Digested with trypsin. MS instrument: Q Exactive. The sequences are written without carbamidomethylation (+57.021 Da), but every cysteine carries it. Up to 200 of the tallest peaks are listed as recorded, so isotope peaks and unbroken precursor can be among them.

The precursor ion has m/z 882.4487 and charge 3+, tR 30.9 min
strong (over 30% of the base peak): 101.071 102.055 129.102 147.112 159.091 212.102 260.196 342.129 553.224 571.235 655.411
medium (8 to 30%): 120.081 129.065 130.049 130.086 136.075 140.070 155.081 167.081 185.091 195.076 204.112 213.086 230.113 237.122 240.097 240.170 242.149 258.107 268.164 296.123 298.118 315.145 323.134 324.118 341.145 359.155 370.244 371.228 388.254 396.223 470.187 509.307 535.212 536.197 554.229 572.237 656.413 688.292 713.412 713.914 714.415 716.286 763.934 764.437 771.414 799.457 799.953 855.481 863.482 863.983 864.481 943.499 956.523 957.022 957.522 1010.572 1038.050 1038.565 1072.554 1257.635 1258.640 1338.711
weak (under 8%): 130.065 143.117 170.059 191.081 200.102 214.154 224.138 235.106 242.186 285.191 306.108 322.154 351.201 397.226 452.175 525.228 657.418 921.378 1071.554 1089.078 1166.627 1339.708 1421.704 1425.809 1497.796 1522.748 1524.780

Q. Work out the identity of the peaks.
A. y1 +K (147.112), y2 +L (260.196), y3 +Q (388.254), y6 +PGI (655.411), y13 (1425.809), y13^2 (713.412), y14^2 +T (763.934), y15^2 +A (799.457), y16^2 +Q (863.482), y17^2 +W (956.523), y18^2 +Y (1038.050), b2 +[Gln->pyro-Glu]-QT (213.086), b3 +E (342.129), b4 +Q (470.187), b5 +T (571.235), y1-18 (129.102), y1-17 (130.086), y2-18 (242.186), y3-18 (370.244), y3-17 (371.228), y22-18^2 (1258.640), b2-18 (195.076), b3-18 (324.118), b4-18 (452.175), b5-18 (553.224), b6-18 (716.286), a2 (185.091), int PG (155.081), int QA (200.102), int QT-18 (212.102), int IQ-28 (214.154), int QT (230.113), int EQ-18 (240.097), int IQ (242.149), int EQ (258.107), int PGI (268.164), int WQ (315.145), int TEQ-18 (341.145), int TEQ (359.155), int PGIQ (396.223), int PGIQL (509.307), Imm-Q (101.071), Imm-E (102.055), Imm-F (120.081), Imm-Y (136.075), Imm-W (159.091), int PGIQ isotope (397.226), b5-18 isotope (554.229), b5 isotope (572.237), y6 isotope (656.413), y6 2nd isotope (657.418), y13^2 isotope (713.914), y13^2 2nd isotope (714.415), y14^2 isotope (764.437), y15^2 isotope (799.953), y16^2 isotope (863.983), y16^2 2nd isotope (864.481), y17^2 isotope (957.022), y17^2 2nd isotope (957.522)

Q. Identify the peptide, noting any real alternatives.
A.
1. [Gln->pyro-Glu]-QTEQTYWQATPFRAVAEPGIQLK (near certain, 99%)

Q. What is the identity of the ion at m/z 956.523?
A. Assignment for m/z 956.523: y17^2, i.e. the last 17 residues (WQATPFRAVAEPGIQLK), charge 2+.

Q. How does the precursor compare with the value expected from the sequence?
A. The expected m/z is 882.4501, making the error -1.6 ppm.